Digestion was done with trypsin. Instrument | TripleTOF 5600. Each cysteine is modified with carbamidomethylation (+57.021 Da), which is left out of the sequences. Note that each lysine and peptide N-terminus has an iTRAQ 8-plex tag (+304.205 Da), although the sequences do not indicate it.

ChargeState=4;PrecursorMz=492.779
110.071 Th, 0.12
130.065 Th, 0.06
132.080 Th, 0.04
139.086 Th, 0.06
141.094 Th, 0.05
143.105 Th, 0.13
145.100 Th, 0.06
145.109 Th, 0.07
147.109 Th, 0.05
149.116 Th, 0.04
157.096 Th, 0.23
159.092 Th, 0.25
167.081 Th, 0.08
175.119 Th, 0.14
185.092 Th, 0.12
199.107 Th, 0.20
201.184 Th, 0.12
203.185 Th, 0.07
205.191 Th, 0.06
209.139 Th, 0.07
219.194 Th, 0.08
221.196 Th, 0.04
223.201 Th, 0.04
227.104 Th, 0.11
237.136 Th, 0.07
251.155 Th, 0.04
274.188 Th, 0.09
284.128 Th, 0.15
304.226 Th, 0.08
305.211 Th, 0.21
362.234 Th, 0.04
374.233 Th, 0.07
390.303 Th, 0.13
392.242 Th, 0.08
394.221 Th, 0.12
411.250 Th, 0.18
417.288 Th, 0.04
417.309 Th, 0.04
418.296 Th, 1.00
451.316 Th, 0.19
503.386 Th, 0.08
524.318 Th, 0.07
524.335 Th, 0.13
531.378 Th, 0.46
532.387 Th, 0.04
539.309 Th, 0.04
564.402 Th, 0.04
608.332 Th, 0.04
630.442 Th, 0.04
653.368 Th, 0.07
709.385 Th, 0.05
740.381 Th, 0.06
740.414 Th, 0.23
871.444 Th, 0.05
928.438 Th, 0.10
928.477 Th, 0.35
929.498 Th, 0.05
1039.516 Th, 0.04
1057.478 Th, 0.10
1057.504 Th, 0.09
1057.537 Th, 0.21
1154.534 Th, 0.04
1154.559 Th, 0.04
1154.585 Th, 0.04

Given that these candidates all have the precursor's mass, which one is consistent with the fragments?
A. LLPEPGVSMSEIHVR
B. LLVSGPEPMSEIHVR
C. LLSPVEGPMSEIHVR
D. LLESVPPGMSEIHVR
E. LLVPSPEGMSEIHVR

It is E, LLVPSPEGMSEIHVR.

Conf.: confident
Peaks accounted for:
* 418.296 = b1
* 531.378 = b2
* 928.477 = y8
* 157.096 = int PS-CO
* 740.414 = y6
* 305.211 = intact tag
* 199.107 = int PE-CO
* 411.250 = y3
* 175.119 = y1
* 524.335 = y4
* 390.303 = a1
* 110.071 = Imm-H
* 185.092 = int PS
* 394.221 = y3-NH3
* 227.104 = int PE
* 1057.504 = y9
* 274.188 = y2
* 167.081 = int PS-H2O
* 503.386 = a2
* 237.136 = int HV
* 653.368 = y5
* 209.139 = int HV-CO
* 871.444 = y7
* 630.442 = b3
* 1154.559 = y10
* 1039.516 = y9-H2O